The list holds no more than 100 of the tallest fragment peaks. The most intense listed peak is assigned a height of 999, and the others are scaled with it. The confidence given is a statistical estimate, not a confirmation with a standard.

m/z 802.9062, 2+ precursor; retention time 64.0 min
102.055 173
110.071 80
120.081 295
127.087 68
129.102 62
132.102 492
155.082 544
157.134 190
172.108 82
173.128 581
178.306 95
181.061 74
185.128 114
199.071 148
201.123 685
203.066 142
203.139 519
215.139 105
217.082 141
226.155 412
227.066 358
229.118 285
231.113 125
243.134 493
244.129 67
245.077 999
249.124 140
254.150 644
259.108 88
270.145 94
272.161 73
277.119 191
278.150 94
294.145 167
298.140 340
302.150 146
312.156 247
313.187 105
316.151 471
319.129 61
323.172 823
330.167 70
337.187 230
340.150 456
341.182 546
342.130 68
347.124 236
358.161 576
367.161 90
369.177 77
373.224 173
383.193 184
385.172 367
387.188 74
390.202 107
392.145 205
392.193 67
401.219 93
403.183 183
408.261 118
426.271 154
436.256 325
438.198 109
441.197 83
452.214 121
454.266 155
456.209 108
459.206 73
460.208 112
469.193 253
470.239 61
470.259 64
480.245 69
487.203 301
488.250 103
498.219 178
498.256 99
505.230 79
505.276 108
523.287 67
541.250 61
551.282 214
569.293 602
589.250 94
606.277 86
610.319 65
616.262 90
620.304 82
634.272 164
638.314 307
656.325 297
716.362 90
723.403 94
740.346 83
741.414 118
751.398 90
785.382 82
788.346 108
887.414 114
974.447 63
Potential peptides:
1. EDLEFPGVSIDSIAL (very high, 99%)
Modified residues: none
Chemical formula: C72H113N15O26
Calculated monoisotopic mass: 1603.7981 Da
Mass error: -0.2 ppm
Matched intensity: 44%
Bond coverage: 9 of 14
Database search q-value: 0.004
Protein: Tyrosinase copper-binding domain-containing protein (O3P69_015363, A0AAW0T582)
Protein positions: 427-441
Protein's organism: Scylla paramamosain
Identified fragments:
m/z 102.055: a1+
m/z 120.081: immonium F
m/z 132.102: y1+
m/z 185.128: y2-H2O+
m/z 203.139: y2+
m/z 217.082: a2+
m/z 227.066: b2-H2O+
m/z 244.129: int(GVS)
m/z 245.077: b2+
m/z 254.150: int(PGV)
m/z 272.161: int(SIA)
m/z 298.140: int(SID-H2O)
m/z 302.150: int(FPG)
m/z 316.151: int(SID)
m/z 330.167: a3+
m/z 340.150: b3-H2O+
m/z 341.182: int(PGVS)
m/z 358.161: b3+
m/z 387.188: int(DSIA)
m/z 390.202: int(LEF)
m/z 401.219: int(FPGV)
m/z 403.183: int(SIDS)
m/z 454.266: int(PGVSI)
m/z 459.206: a4+
m/z 469.193: b4-H2O+
m/z 487.203: b4+
m/z 505.230: int(DLEF)
m/z 569.293: int(PGVSID)
m/z 606.277: a5+
m/z 616.262: b5-H2O+
m/z 634.272: b5+
m/z 788.346: b7+
m/z 887.414: b8+
m/z 974.447: b9+

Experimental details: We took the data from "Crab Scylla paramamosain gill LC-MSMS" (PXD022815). Biological source: Scylla paramamosain. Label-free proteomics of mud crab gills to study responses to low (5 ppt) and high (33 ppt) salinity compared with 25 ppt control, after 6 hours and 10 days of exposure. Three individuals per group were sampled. The protein sample was treated with trypsin for digestion. The peptide ions were fragmented by HCD; the mass spectrometer was Orbitrap Fusion Lumos.